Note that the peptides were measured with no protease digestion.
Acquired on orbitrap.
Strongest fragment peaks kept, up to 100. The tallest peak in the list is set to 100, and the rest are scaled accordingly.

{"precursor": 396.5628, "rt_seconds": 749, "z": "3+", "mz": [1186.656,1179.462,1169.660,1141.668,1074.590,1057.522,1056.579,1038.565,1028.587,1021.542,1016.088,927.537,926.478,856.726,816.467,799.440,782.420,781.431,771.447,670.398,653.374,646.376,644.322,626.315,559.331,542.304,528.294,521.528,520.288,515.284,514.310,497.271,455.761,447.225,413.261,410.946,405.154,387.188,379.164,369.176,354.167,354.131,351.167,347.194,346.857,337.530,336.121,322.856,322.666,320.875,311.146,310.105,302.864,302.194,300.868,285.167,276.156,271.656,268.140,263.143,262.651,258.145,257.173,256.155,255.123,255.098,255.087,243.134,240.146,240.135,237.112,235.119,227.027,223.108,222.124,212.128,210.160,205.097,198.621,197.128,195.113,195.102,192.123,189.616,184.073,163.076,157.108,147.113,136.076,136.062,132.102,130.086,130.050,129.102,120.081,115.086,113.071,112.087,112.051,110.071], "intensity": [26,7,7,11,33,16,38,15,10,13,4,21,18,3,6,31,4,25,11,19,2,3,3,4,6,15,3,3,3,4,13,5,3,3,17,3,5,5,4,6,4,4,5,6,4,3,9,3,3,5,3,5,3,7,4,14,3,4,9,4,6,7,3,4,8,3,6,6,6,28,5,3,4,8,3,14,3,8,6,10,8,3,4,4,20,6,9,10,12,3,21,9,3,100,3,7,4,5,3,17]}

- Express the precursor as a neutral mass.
  With 1.00728 as the proton mass, (m/z − 1.00728) × 3 = 1186.667 Da.

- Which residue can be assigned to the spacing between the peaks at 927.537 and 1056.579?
  Observed 129.042, residue mass 129.043, matched to glutamate (E).

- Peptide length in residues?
  It contains 9 residues.

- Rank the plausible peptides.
  RQKEKEKEL, firm

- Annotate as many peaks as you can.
  b8 = 1056.579, b6 = 799.440, b6-H2O = 781.431, y1 = 132.102, b7 = 927.537, b5 = 670.398, b3 = 413.261, b8-H2O = 1038.565, b4 = 542.304, b2 = 285.167, a4 = 514.310, a6 = 771.447, a8 = 1028.587, b2-NH3 = 268.140, b4-H2O++ = 262.651, b3-NH3++ = 198.621, y2-H2O = 243.134, internal EKE-H2O = 369.176, imm R-NH3 = 112.087, internal EKE = 387.188, b6-NH3 = 782.420, b4++ = 271.656, internal KEKE = 515.284, b4-NH3++ = 263.143, b7-NH3++ = 455.761, a2 = 257.173, y5 = 646.376, b5-NH3 = 653.374